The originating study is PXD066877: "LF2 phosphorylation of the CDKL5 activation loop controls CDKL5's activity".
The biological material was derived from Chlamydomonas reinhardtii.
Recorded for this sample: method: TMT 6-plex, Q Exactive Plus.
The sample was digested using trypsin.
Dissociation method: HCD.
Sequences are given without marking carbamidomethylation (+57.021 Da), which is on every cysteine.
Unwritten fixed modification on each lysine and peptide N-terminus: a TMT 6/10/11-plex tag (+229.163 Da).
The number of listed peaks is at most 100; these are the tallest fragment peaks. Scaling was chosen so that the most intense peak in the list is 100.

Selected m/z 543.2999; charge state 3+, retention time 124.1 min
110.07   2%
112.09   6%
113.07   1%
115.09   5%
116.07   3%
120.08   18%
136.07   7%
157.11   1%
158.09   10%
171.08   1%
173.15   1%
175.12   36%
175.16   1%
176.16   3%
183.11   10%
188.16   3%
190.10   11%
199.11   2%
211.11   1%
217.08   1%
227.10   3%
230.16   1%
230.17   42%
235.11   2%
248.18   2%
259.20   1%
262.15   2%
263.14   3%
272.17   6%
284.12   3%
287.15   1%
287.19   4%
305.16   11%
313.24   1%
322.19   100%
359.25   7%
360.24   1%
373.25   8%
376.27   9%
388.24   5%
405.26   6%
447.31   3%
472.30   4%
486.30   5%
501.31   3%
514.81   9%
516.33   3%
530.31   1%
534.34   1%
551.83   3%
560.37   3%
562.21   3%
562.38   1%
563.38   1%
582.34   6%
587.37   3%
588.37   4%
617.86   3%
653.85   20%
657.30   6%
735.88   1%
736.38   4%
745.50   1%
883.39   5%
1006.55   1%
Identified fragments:
175.12 → y1 +R
322.19 → y2 +F
657.30 → y5 +GYD
883.39 → y7 +PE
287.19 → b1 +G
388.24 → b2 +T
745.50 → b3 +K
373.25 → b3(2+)
486.30 → b5(2+) +PE
514.81 → b6(2+) +G
653.85 → b8(2+) +YD
157.11 → y1-H2O
158.09 → y1-NH3
305.16 → y2-NH3
259.20 → a1
360.24 → a2
199.11 → internal-PE-CO
227.10 → internal-PE
284.12 → internal-PEG
562.21 → internal-PEGYD
112.09 → immonium R-NH3
120.08 → immonium F
136.07 → immonium Y
230.17 → whole tag
Likeliest peptide: GTKPEGYDFR
Confidence in the match: 99%
Mods: only the fixed ones | Calculated mass: 1626.8772 Da | Share of listed intensity explained: 70% | Bond coverage: 7 of 9 | Source protein: Fungal lipase-type domain-containing protein (CHLRE_09g390615v5, A0A2K3DE56) | Position in protein: 368-377 | Neutral mass: 1626.878 Da | Order taken from the database: P4-E5, Y7-D8